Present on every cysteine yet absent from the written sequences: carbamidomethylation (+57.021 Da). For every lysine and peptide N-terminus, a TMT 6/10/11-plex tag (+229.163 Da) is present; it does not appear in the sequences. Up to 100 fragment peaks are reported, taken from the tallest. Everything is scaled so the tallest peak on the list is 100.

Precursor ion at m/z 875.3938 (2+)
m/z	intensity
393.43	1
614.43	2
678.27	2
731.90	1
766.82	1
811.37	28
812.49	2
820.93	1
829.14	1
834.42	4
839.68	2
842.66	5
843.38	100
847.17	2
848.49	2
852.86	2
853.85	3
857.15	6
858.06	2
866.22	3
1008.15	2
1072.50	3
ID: YIM(+15.99)CGSDEM(+15.99)NIR
Match confidence: 60%
Lower-ranked matches: -
Labelled peaks:
678.27  y5
842.66  a5
1072.50  b7

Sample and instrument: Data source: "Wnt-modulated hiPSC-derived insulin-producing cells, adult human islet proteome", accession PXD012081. Sample: Homo sapiens. Sample details: run type: fraction series; material: hiPSC-derived pancreatic endocrine cells and adult pancreatic islets (mixed in TMT pool); extract: basic pH reversed-phase peptide fraction. Proteolysis: trypsin. The instrument in this experiment was Orbitrap Fusion; ions were fragmented by CID. Low-resolution MS/MS; allow 0.5 m/z on fragment masses.